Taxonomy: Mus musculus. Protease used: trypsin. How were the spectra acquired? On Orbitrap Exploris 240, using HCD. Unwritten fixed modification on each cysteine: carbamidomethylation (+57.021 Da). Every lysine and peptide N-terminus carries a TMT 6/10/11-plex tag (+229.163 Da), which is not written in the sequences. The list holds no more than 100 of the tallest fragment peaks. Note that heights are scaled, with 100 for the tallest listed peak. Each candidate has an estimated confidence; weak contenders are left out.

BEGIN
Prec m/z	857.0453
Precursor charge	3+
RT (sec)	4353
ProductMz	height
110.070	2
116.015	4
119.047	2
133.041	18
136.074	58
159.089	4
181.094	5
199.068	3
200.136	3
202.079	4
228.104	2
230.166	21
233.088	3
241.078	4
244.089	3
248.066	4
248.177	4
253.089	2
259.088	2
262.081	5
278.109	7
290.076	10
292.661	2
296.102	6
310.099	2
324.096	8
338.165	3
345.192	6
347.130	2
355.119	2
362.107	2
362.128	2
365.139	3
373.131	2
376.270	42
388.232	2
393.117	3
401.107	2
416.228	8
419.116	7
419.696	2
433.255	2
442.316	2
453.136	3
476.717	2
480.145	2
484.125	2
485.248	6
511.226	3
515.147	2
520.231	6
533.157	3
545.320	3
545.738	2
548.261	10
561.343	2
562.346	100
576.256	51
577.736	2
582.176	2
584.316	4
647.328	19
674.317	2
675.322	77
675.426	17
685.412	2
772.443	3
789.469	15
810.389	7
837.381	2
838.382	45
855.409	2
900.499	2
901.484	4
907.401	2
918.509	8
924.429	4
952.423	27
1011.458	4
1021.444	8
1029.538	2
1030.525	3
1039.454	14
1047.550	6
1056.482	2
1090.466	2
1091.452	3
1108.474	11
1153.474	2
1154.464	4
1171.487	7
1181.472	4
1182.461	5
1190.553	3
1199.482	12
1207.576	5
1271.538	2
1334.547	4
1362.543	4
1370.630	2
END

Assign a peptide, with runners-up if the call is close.
DACVYNSCYCEENIWK
Conf.: 99%

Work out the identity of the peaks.
- 376.270: y1
- 562.346: y2
- 675.426: y3
- 789.469: y4
- 918.509: y5
- 1047.550: y6
- 1207.576: y7
- 1370.630: y8
- 345.192: b1
- 416.228: b2
- 576.256: b3
- 675.322: b4
- 838.382: b5
- 952.423: b6
- 1039.454: b7
- 1199.482: b8
- 1362.543: b9
- 545.320: y2-17
- 772.443: y4-17
- 900.499: y5-18
- 901.484: y5-17
- 1029.538: y6-18
- 1030.525: y6-17
- 1190.553: y7-17
- 1021.444: b7-18
- 1181.472: b8-18
- 1182.461: b8-17
- 388.232: a2
- 548.261: a3
- 647.328: a4
- 810.389: a5
- 924.429: a6
- 1011.458: a7
- 1171.487: a8
- 1334.547: a9
- 202.079: NS internal
- 241.078: EE-18 internal
- 244.089: EN internal
- 248.066: SC internal
- 259.088: EE internal
- 262.081: CE-28 internal
- 278.109: YN internal
- 290.076: CE internal
- 296.102: CY-28 internal
- 324.096: CY internal
- 347.130: YNS-18 internal
- 355.119: EEN-18 internal
- 362.107: NSC internal
- 365.139: YNS internal
- 373.131: EEN internal
- 401.107: CEE-18 internal
- 419.116: CEE internal
- 453.136: YCE internal
- 484.125: CYC internal
- 533.157: CEEN internal
- 582.176: YCEE internal
- 133.041: C(cam) immonium
- 136.074: Y immonium
- 159.089: W immonium
- 230.166: tag ion

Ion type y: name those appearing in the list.
y1, y2, y3, y4, y5, y6, y7 and y8.

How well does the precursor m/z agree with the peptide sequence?
Computed m/z 857.0569, giving -13.6 ppm error.

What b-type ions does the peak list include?
b1, b2, b3, b4, b5, b6, b7, b8 and b9.

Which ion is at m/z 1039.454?
For m/z 1039.454, the assignment is b7: the first 7 residues (DACVYNS), charge 1+.